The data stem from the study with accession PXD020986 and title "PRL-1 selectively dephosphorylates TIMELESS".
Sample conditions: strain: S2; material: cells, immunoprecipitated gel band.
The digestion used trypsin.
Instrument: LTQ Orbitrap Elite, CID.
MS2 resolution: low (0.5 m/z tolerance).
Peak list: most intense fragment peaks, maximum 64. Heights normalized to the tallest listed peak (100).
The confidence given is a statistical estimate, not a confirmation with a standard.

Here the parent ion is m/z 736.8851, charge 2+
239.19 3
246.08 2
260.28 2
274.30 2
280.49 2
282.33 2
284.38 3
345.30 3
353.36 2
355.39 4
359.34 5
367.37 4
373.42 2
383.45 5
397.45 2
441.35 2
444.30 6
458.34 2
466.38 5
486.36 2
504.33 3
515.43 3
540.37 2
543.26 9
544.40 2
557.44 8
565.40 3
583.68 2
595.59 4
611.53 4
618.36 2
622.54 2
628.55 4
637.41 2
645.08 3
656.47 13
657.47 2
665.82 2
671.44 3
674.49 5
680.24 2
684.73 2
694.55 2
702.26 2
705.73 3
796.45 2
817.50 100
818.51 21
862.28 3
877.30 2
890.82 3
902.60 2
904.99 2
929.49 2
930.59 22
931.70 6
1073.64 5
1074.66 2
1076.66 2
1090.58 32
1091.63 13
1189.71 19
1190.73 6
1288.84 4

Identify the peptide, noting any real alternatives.
IAVVC(cam)IPSEDELK (firm)

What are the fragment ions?
260.28 (y_2+ +LK), 504.33 (y_4+ +DE), 817.50 (y_7+ +PSE), 930.59 (y_8+ +I), 1090.58 (y_9+ +C(cam)), 1189.71 (y_10+ +V), 595.59 (y_10++), 1288.84 (y_11+ +V), 645.08 (y_11++), 284.38 (b_3+ +IAV), 383.45 (b_4+ +V), 543.26 (b_5+ +C(cam)), 656.47 (b_6+ +I), 486.36 (y_4-H2O+), 1073.64 (y_9-NH3+), 671.44 (y_12-H2O++), 355.39 (a_4+), 515.43 (a_5+), 628.55 (a_6+), 544.40 (b_5+ M+1), 657.47 (b_6+ M+1), 818.51 (y_7+ M+1), 931.70 (y_8+ M+1), 1074.66 (y_9-NH3+ M+1), 1091.63 (y_9+ M+1), 1190.73 (y_10+ M+1)

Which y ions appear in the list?
y2, y4, y7, y8, y9, y10 and y11.

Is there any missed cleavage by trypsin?
None were missed.

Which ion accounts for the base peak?
m/z: 817.50 | Ion: y_7+ | Description: the last 7 residues (PSEDELK), charge 1+

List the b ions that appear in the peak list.
b3, b4, b5 and b6.